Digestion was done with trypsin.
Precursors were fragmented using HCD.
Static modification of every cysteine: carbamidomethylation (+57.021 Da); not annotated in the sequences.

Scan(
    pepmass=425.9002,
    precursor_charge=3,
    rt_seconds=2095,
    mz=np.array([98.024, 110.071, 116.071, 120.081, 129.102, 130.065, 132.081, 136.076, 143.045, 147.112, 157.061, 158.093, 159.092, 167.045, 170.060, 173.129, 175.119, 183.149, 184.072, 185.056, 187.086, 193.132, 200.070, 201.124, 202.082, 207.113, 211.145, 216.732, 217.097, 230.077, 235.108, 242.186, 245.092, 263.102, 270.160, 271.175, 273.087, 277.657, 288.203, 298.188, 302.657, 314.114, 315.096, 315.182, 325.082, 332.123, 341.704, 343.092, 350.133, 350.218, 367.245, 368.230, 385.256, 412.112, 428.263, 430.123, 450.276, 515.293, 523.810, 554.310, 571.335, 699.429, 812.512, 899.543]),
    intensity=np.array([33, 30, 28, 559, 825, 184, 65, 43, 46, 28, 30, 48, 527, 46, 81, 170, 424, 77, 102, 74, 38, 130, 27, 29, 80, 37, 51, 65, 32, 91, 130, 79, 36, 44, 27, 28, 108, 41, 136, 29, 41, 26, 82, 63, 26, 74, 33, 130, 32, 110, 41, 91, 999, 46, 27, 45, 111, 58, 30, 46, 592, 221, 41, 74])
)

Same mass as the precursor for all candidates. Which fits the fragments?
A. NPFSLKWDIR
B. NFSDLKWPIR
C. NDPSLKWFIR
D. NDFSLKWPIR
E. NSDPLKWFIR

D = NDFSLKWPIR.

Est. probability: 0.99
Ions assigned: imm(F) at 120.081, y1-NH3 at 158.093, imm(W) at 159.092, int. SL-CO at 173.129, y1 at 175.119, int. PI-CO at 183.149, y3++ at 193.132, int. SL at 201.124, a2 at 202.082, int. FS-CO at 207.113, int. PI at 211.145, int. FS-H2O at 217.097, b2 at 230.077, int. FS at 235.108, int. LK at 242.186, int. DF at 263.102, y2-NH3 at 271.175, y4-NH3++ at 277.657, y2 at 288.203, int. KW at 315.182, int. DFS-H2O at 332.123, y5-NH3++ at 341.704, int. DFS at 350.133, y5++ at 350.218, y3-H2O at 367.245, y3-NH3 at 368.230, y3 at 385.256, int. LKW at 428.263, y7++ at 450.276, y8-NH3++ at 515.293, y8++ at 523.810, y4-NH3 at 554.310, y4 at 571.335, y5 at 699.429, y6 at 812.512, y7 at 899.543